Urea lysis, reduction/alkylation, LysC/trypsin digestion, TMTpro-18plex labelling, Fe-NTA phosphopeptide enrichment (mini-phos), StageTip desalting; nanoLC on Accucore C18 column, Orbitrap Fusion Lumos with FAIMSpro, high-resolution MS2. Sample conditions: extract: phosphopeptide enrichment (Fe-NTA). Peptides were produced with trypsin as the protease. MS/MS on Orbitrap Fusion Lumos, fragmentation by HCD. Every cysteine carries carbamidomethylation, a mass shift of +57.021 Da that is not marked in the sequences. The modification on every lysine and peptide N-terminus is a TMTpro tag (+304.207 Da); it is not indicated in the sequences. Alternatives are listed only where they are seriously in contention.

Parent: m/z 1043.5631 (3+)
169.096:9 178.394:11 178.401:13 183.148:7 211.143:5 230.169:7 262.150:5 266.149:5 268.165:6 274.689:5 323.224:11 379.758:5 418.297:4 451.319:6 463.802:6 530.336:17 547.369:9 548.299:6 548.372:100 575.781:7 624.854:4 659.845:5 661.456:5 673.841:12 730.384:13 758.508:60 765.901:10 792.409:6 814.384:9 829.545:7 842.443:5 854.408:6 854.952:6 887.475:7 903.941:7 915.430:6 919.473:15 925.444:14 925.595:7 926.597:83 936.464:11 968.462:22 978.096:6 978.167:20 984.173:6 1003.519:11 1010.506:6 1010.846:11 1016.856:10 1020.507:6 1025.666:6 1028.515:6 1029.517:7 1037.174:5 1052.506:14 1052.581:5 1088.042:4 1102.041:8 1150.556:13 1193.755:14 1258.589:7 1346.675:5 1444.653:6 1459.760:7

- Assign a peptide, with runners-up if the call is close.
  RS[Phospho]PEAPQPVIAM[Oxidation]EEPAVPAPLPK
Probability: 0.99

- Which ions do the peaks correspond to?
  - y1 +K, 451.319
- y2 +P, 548.372
- y2^2+, 274.689
- y3 +L, 661.456
- y4 +P, 758.508
- y4^2+, 379.758
- y5 +A, 829.545
- y6 +P, 926.597
- y6^2+, 463.802
- y7 +V, 1025.666
- y9 +PA, 1193.755
- b4, 854.408
- b5 +A, 925.444
- b7 +PQ, 1150.556
- b7^2+, 575.781
- b9 +PV, 1346.675
- b9^2+, 673.841
- b10 +I, 1459.760
- b10^2+, 730.384
- b11^2+ +A, 765.901
- b13^2+ +M[Oxidation]E, 903.941
- b14^2+ +E, 968.462
- b16^2+ +PA, 1052.506
- b17^2+ +V, 1102.041
- b2-H3PO4, 530.336
- b7-H3PO4, 1052.581
- b9-H3PO4^2+, 624.854
- b13-H3PO4^2+, 854.952
- b14-H3PO4^2+, 919.473
- b16-H3PO4^2+, 1003.519
- int AP, 169.096
- int PL-CO, 183.148
- int PL, 211.143
- int PAP, 266.149
- int PAV, 268.165

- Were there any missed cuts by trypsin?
  1 in total, after R1.

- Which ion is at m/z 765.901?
  At m/z 765.901: b11^2+, corresponding to the first 11 residues (RSPEAPQPVIA), charge 2+.